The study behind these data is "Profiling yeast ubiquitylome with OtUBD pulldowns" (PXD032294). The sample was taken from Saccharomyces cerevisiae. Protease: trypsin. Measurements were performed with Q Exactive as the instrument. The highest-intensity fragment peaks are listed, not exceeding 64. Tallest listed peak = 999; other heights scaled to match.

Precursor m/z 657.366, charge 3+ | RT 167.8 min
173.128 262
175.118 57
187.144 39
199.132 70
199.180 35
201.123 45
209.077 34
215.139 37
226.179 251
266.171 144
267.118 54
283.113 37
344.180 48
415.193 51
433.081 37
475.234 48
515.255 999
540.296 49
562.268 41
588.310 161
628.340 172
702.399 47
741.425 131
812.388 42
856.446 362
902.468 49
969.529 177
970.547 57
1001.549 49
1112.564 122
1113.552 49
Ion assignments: y1 (175.118), y4 (515.255), y5 (628.340), y6 (741.425), y7 (856.446), y8 (969.529), b4 (475.234), b5 (588.310), b8 (902.468), b9 (1001.549), int IS-CO (173.128), int IS (201.123)
Candidate: FVNNIISNVLDLIPNER (90%)
Mods: none | Formula: C88H144N24O27 | Theoretical neutral mass: 1969.0633 Da | Matched intensity: 67% | Cleavages seen: 9 of 16 | Taxon: Saccharomyces cerevisiae | Precursor neutral mass: 1969.076 Da | Stretches of unproven order: F1-N4, I6-N8, P14-E16